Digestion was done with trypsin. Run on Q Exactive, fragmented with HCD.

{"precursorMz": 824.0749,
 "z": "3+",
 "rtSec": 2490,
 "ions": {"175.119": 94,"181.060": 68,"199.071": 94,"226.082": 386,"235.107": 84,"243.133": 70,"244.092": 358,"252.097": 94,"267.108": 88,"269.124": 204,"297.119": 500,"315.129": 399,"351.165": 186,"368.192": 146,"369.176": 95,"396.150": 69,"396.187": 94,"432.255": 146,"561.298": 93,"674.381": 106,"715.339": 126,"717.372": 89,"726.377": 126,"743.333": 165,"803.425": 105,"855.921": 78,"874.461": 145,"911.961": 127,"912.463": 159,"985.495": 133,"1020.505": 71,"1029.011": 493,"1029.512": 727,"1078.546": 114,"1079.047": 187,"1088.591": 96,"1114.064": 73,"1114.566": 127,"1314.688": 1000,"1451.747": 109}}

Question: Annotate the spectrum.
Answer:
175.119 y1 +R
432.255 y4 +SAV
561.298 y5 +E
674.381 y6 +I
803.425 y7 +E
874.461 y8 +A
1088.591 y10 +TL
1314.688 y12 +PE
1451.747 y13 +H
726.377 y13^2
911.961 y16^2 +LEE
985.495 y17^2 +F
1029.011 y18^2 +S
1078.546 y19^2 +V
1114.064 y20^2 +A
244.092 b2 +EN
315.129 b3 +A
717.372 y13-H2O^2
1020.505 y18-NH3^2
226.082 b2-H2O
297.119 b3-H2O
396.187 b4-H2O
235.107 internal SF
243.133 internal LE
267.108 internal EH
396.150 internal EEH
912.463 y16^2 isotope
1029.512 y18^2 isotope
1079.047 y19^2 isotope
1114.566 y20^2 isotope

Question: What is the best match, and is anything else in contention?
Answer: ENAVSFLEEHPETLAEIESAVR (99%)

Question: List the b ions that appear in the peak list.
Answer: b2 and b3.

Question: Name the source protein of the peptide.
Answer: Protein RecA (recA, B5Y8R3, Coprothermobacter proteolyticus), residues 311 to 332.